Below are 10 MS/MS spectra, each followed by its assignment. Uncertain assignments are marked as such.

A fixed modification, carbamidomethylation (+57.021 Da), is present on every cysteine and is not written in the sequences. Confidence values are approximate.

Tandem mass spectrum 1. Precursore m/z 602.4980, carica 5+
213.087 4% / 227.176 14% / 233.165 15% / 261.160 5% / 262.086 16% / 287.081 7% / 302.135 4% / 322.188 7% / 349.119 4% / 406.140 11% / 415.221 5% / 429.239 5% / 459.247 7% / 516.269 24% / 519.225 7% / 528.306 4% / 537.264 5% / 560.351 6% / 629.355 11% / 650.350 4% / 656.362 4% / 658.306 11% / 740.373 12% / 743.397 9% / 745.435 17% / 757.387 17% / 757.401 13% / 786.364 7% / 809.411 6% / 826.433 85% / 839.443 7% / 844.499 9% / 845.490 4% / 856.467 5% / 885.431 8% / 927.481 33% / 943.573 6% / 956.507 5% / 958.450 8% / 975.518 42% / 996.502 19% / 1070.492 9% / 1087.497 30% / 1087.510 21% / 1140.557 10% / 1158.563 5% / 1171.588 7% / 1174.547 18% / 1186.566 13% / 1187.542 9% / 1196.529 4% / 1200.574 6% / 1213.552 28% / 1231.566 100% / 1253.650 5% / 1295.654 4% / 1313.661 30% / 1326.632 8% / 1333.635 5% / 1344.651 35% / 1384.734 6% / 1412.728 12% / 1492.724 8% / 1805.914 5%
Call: unidentified

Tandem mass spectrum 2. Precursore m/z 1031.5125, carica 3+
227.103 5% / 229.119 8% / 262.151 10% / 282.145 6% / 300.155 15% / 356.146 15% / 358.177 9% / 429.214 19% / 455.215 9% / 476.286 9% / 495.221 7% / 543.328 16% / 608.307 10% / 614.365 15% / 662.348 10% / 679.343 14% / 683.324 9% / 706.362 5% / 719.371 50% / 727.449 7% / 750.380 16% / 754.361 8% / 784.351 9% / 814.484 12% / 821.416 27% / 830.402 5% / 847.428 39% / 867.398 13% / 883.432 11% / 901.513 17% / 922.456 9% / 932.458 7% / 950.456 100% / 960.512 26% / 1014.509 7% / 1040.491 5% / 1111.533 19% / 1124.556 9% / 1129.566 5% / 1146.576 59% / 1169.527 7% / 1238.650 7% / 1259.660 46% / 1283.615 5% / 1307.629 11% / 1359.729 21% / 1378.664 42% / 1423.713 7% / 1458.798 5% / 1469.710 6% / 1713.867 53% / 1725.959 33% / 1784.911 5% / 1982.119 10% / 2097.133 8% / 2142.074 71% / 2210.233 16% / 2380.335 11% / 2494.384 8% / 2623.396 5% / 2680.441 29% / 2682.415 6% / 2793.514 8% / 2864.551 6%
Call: HELDIAAAEPPYAPEEVLDALQGGETLSR with an M+1 precursor
Posterior probability: 99%
Peak annotations: [(950.456, "b9"), (2142.074, "y20"), (1146.576, "y11"), (1713.867, "y16"), (719.371, "y7"), (1259.660, "y12"), (1378.664, "b13"), (847.428, "y8"), (821.416, "b8"), (960.512, "y9"), (429.214, "int. PPYA"), (750.380, "b7"), (356.146, "int. PEE"), (300.155, "int. DIA"), (679.343, "b6"), (867.398, "b16++"), (1307.629, "b12"), (262.151, "y2"), (662.348, "y6"), (608.307, "b5"), (683.324, "int. PEEVLD"), (455.215, "int. PEEV"), (476.286, "y4"), (358.177, "int. PPY"), (229.119, "int. LD"), (495.221, "b4"), (227.103, "int. EP"), (1784.911, "y17"), (830.402, "y8-NH3")]

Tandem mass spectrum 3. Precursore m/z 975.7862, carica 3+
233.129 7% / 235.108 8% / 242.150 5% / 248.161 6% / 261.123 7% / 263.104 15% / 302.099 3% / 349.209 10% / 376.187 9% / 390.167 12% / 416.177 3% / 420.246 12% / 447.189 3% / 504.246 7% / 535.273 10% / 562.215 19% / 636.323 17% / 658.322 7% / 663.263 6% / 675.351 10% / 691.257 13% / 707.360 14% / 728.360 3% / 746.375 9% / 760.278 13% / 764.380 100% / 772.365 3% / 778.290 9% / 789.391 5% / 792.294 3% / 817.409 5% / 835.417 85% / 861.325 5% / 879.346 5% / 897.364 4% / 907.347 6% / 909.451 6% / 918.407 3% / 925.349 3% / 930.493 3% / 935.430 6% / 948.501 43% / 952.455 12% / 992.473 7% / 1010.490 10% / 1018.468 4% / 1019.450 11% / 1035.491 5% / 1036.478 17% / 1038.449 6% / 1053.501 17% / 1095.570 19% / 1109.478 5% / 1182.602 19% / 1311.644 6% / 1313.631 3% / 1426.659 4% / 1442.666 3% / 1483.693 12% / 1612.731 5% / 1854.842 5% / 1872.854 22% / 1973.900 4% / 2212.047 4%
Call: DFIQK(carb)NYTPYEGDESFLAGATDATTK
Posterior probability: 90%
Peak annotations: [(764.380, "y8"), (835.417, "y9"), (948.501, "y10"), (1872.854, "y18"), (1182.602, "y12"), (562.215, "int. PYEGD"), (1095.570, "y11"), (1036.478, "b8-NH3"), (636.323, "y6"), (1053.501, "b8"), (263.104, "b2"), (707.360, "y7"), (691.257, "int. PYEGDE"), (1483.693, "y15"), (420.246, "y4"), (952.455, "b7"), (390.167, "int. PYE"), (349.209, "y3"), (535.273, "y5"), (675.351, "b5"), (746.375, "y8-H2O"), (376.187, "b3"), (235.108, "a2"), (233.129, "int. PY-CO"), (261.123, "int. PY"), (504.246, "b4"), (658.322, "b5-NH3"), (935.430, "b7-NH3"), (248.161, "y2"), (1311.644, "y13"), (789.391, "b6"), (817.409, "y9-H2O"), (1612.731, "y16"), (1854.842, "y18-H2O"), (242.150, "int. IQ"), (1035.491, "b8-H2O"), (1973.900, "y19"), (930.493, "y10-H2O"), (447.189, "int. PYEG"), (1442.666, "b11"), (302.099, "int. EGD"), (772.365, "b6-NH3")]

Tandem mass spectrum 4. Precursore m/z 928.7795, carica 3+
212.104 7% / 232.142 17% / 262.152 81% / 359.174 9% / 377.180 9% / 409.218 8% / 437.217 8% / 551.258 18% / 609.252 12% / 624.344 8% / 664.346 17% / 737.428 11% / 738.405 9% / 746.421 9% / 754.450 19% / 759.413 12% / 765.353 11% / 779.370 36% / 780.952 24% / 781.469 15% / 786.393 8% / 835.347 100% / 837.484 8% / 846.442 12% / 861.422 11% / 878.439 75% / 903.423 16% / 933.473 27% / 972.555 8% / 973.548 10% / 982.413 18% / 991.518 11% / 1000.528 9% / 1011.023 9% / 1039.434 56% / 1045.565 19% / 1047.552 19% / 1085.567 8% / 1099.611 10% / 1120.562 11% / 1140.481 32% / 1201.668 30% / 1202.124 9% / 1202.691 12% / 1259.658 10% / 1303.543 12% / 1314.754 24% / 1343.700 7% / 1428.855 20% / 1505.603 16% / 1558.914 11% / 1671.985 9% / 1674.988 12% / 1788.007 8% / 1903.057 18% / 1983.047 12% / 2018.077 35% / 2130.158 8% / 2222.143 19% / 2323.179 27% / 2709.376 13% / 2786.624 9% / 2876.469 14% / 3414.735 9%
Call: LLADK(carb)GLPVTEVSDYTGFPEMMDGR
Posterior probability: 35%
Peak annotations: [(835.347, "y7"), (1039.434, "y9"), (1140.481, "y10"), (754.450, "b7"), (982.413, "y8"), (232.142, "y2"), (1505.603, "y13"), (1303.543, "y11"), (609.252, "y5"), (737.428, "b7-NH3"), (624.344, "b6-NH3")]

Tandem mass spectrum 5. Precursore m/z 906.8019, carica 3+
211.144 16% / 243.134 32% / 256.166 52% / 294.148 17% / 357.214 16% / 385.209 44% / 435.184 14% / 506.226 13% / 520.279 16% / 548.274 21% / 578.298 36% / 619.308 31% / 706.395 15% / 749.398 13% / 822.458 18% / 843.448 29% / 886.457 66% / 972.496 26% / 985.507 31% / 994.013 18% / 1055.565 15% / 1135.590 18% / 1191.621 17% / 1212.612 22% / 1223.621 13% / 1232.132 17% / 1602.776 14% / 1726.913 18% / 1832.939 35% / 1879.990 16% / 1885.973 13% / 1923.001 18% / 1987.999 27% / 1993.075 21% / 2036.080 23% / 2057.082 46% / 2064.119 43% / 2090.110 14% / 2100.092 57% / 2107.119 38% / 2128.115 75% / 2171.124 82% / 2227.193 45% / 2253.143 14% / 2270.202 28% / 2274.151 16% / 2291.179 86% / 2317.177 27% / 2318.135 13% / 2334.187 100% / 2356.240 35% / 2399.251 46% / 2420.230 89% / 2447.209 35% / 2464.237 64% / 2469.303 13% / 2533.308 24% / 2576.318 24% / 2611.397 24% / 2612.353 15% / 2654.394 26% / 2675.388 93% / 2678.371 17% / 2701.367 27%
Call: AAIEYAITNDRDSVTLVHK(carb)GNIM(ox)K
Posterior probability: 90%
Peak annotations: [(2334.187, "y20"), (2171.124, "y19"), (886.457, "y7"), (2100.092, "y18"), (256.166, "b3"), (385.209, "b4"), (2107.119, "y19-CH4SO"), (578.298, "y5"), (1832.939, "b17"), (619.308, "b6"), (2270.202, "y20-CH4SO"), (2317.177, "y20-NH3"), (2576.318, "y22"), (2036.080, "y18-CH4SO"), (548.274, "b5"), (1923.001, "y17-CH4SO"), (994.013, "y17++"), (822.458, "y7-CH4SO"), (294.148, "y2"), (357.214, "a4"), (520.279, "a5"), (1602.776, "b15-H2O"), (1885.973, "y16"), (749.398, "y6")]

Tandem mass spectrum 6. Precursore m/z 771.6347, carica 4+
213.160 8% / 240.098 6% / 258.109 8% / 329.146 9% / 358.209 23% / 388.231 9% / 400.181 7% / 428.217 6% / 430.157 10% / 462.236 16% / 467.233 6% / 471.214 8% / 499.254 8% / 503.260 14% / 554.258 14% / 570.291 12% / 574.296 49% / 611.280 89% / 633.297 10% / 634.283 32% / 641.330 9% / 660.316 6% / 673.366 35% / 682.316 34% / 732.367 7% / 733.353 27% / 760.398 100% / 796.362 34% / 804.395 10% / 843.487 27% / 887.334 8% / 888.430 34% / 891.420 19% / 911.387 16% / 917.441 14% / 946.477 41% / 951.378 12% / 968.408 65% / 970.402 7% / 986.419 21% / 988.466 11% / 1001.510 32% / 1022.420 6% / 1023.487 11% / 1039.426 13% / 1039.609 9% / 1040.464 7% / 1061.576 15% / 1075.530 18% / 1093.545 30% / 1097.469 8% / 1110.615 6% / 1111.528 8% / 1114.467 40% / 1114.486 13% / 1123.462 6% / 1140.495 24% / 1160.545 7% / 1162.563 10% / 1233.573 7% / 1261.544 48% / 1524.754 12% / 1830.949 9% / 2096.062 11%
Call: no reliable match

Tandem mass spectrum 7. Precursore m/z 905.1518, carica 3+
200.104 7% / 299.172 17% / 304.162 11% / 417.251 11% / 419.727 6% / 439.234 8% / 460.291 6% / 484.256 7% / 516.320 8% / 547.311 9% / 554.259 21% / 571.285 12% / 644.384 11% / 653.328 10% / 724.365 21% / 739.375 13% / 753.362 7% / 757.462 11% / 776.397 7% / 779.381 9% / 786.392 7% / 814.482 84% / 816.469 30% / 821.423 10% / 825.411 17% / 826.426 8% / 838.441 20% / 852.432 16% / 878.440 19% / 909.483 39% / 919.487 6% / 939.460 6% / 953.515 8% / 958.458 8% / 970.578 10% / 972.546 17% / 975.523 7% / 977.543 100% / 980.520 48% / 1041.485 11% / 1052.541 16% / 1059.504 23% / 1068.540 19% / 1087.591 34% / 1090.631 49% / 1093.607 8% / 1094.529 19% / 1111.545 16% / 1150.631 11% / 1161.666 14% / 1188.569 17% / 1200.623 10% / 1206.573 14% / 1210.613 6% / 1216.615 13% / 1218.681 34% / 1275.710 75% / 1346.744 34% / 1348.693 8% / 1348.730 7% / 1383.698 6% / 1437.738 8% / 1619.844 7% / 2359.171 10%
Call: VAQANSPAVAALGSEAGGALYGLQVLER with an M+1 precursor
Posterior probability: 99%
Peak annotations: [(977.543, "y8"), (814.482, "y7"), (1275.710, "y12"), (1090.631, "y9"), (980.520, "b11"), (909.483, "b10"), (1346.744, "y13"), (1218.681, "y11"), (554.259, "b6-NH3"), (838.441, "b9"), (299.172, "b3"), (1161.666, "y10"), (739.375, "b8"), (571.285, "b6"), (1150.631, "b13"), (757.462, "y6"), (417.251, "y3"), (304.162, "y2"), (821.423, "b9-NH3"), (1437.738, "b16"), (1093.607, "b12"), (516.320, "y4"), (1348.693, "b15-H2O"), (200.104, "int. AQ"), (484.256, "b5"), (1619.844, "y16")]

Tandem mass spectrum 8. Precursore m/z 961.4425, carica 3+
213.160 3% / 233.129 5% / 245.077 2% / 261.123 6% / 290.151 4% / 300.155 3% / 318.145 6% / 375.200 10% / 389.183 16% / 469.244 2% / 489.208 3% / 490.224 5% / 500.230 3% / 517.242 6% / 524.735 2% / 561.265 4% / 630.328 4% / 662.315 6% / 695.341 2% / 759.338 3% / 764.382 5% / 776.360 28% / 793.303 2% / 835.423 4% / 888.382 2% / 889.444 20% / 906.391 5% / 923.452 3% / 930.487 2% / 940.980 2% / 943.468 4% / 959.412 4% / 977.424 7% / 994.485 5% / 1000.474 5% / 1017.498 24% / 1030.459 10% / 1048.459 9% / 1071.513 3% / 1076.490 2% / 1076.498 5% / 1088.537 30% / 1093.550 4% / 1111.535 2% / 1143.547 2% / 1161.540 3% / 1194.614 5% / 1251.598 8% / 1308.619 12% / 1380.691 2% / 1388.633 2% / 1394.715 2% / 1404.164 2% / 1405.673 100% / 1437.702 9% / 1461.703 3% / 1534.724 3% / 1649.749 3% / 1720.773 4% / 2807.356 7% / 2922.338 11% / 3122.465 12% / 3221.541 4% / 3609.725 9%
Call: SMTGNCAALAALADEPGYAQINTADAER with an M+1 precursor
Posterior probability: 99%
Peak annotations: [(1405.673, "y13"), (1088.537, "y10"), (776.360, "y7"), (1017.498, "y9"), (889.444, "y8"), (389.183, "int. PGYA"), (1308.619, "y12"), (375.200, "y3"), (1030.459, "b11-H2O"), (1048.459, "b11"), (1251.598, "y11"), (977.424, "b10"), (517.242, "int. PGYAQ"), (662.315, "y6"), (318.145, "int. PGY"), (1000.474, "y9-NH3"), (906.391, "b9"), (490.224, "y4"), (959.412, "b10-H2O"), (561.265, "y5"), (1720.773, "y16"), (630.328, "int. PGYAQI"), (759.338, "y7-NH3"), (1649.749, "y15"), (300.155, "int. LAD"), (1161.540, "b12"), (1534.724, "y14"), (1071.513, "y10-NH3"), (888.382, "b9-H2O"), (1143.547, "b12-H2O"), (1388.633, "y13-NH3"), (793.303, "b8"), (245.077, "int. DE")]

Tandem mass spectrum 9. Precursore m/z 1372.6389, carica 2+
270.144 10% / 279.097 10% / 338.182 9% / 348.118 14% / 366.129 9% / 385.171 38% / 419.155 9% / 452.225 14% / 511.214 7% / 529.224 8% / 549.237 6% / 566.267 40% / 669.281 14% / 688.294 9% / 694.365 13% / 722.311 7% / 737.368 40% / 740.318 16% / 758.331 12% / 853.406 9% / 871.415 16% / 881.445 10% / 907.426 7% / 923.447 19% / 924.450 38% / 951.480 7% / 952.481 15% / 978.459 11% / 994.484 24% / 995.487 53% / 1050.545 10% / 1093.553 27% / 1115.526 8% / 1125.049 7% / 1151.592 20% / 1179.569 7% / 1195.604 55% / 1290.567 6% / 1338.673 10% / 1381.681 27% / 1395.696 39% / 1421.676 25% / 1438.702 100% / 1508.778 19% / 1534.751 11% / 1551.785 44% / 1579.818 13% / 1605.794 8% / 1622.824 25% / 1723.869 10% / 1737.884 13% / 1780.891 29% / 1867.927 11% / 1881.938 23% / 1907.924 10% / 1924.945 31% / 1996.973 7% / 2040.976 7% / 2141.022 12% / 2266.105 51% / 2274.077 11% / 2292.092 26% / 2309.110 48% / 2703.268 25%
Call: YDSAPATDGSGTALGWTVAWK(carb)NNYR
Posterior probability: 40%
Peak annotations: [(566.267, "y4"), (737.368, "y5"), (1093.553, "y8"), (994.484, "y7"), (923.447, "y6"), (452.225, "y3"), (348.118, "b3-H2O"), (881.445, "y15-H2O++"), (279.097, "b2"), (338.182, "y2"), (419.155, "b4-H2O"), (366.129, "b3"), (688.294, "b7-H2O"), (549.237, "y4-NH3")]

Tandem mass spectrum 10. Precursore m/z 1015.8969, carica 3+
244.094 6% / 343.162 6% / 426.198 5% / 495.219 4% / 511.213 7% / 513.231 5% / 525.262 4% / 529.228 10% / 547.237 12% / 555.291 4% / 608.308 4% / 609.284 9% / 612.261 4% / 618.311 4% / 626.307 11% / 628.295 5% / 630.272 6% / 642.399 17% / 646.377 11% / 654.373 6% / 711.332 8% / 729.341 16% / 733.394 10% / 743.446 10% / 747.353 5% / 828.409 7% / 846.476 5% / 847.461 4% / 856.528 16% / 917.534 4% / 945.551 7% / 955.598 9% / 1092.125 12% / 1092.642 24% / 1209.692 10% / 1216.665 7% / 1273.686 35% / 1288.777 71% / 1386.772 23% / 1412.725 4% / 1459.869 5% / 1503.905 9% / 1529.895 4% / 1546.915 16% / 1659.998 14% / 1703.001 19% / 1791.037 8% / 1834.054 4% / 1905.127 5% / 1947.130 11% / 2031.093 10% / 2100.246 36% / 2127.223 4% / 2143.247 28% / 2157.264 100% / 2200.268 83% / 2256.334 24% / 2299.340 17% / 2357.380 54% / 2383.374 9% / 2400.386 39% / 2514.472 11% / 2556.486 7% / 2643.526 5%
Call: VSSSEGVTVGPVLMGVSK(carb)PVHVLTPIASVR
Posterior probability: 90%
Peak annotations: [(2200.268, "y21"), (1288.777, "y12"), (2400.386, "y23"), (2143.247, "y20"), (1386.772, "b28++"), (1703.001, "y16"), (642.399, "y6"), (2299.340, "y22"), (1546.915, "y14"), (729.341, "b8-H2O"), (856.528, "y8"), (1092.125, "y21-NH3++"), (547.237, "b6"), (1947.130, "y18"), (529.228, "b6-H2O"), (743.446, "y7"), (955.598, "y9"), (2383.374, "y23-NH3"), (828.409, "b9-H2O"), (2556.486, "y25"), (343.162, "b4-H2O"), (747.353, "b8"), (1459.869, "y13"), (628.295, "b7-H2O"), (1834.054, "y17"), (1529.895, "y14-NH3"), (917.534, "y17++")]

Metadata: organism=Enterobacter cloacae. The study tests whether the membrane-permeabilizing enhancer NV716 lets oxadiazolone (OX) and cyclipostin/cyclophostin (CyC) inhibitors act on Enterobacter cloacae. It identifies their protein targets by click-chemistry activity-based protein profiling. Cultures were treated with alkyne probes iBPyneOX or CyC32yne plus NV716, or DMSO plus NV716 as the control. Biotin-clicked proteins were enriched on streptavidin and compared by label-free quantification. The proteins underwent trypsin digestion. Instrument of acquisition: Q Exactive Plus. Charge deconvolution was applied to those fragments whose charge was readable.